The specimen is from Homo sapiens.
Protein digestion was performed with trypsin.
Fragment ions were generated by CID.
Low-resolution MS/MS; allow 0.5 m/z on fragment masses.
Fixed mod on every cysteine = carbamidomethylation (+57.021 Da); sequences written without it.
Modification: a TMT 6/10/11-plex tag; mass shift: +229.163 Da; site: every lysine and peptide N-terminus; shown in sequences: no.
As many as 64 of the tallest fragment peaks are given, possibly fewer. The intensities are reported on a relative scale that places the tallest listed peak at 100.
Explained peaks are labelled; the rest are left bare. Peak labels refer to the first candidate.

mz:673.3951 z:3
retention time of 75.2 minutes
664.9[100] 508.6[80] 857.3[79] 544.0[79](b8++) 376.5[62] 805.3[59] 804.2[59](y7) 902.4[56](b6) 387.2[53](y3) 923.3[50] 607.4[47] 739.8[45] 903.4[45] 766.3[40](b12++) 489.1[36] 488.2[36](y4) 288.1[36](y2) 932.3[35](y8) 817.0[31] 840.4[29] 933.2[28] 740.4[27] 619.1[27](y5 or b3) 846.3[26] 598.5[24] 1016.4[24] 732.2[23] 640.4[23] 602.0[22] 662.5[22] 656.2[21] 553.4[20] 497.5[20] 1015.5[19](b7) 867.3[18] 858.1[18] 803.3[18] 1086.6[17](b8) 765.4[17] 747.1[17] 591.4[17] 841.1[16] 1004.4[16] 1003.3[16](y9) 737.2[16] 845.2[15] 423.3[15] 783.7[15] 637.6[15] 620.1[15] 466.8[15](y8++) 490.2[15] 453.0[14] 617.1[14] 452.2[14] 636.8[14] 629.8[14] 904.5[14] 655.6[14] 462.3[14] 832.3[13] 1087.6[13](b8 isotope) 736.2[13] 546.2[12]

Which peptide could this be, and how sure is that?
FLELIGIAQGQMTVLR
Certainty: 99%
Close rivals: -

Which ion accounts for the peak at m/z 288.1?
That peak, m/z 288.1, is y2: the last 2 residues (LR), charge 1+.

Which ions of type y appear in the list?
y2, y3, y4, y7, y8 and y9.

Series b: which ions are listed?
b6, b7, b8 and b12.

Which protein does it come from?
Non-receptor tyrosine-protein kinase TYK2 (TYK2, P29597), residues 1108 to 1123.